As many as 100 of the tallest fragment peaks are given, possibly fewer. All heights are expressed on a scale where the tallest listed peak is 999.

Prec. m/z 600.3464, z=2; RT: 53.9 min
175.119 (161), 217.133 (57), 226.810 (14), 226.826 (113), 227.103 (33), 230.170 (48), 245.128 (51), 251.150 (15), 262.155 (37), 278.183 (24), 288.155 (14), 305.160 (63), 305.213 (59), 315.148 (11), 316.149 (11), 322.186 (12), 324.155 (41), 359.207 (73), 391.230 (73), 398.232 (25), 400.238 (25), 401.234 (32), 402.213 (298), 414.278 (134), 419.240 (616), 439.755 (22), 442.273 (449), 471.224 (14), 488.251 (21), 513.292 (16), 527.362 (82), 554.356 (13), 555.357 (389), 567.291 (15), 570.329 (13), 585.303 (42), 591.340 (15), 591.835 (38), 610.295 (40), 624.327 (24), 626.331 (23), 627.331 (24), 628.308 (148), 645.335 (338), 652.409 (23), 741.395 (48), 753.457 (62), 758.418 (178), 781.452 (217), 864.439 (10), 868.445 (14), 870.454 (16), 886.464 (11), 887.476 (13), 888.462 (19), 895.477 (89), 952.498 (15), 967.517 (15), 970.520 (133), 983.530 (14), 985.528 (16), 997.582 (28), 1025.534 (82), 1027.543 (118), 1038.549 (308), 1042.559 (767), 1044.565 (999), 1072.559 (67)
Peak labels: y1 +R = 175.119 | y2 +F = 322.186 | y3 +P = 419.240 | y5 +PE = 645.335 | y6 +L = 758.418 | b1 +[+304.2071]-H = 442.273 | b2 +L = 555.357 | b3 +P = 652.409 | b4 +E = 781.452 | b4++ = 391.230 | b5++ +P = 439.755 | b6++ +F = 513.292 | y2-NH3 = 305.160 | y3-NH3 = 402.213 | y5-NH3 = 628.308 | y6-NH3 = 741.395 | a1 = 414.278 | a2 = 527.362 | a4 = 753.457 | parent-H2O++ = 591.340 | parent-NH3++ = 591.835 | internal PF-CO = 217.133 | internal PE = 227.103 | internal PF = 245.128 | internal PEP = 324.155 | internal PEPF = 471.224 | tag ion = 305.213
Leading candidate: [+304.2071]-HLPEPFR [99%]
Elemental formula: C50[13C]7H87N13[15N]2O13 | Monoisotopic mass: 1198.6783 Da | Precursor error: -0.1 ppm | Matched intensity: 52% | Cleavages seen: 6 of 6 | Neutral mass: 1198.678 Da | Stretches of unproven order: none

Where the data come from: The enzyme used for digestion was trypsin. Instrument for these spectra: Orbitrap Fusion Lumos.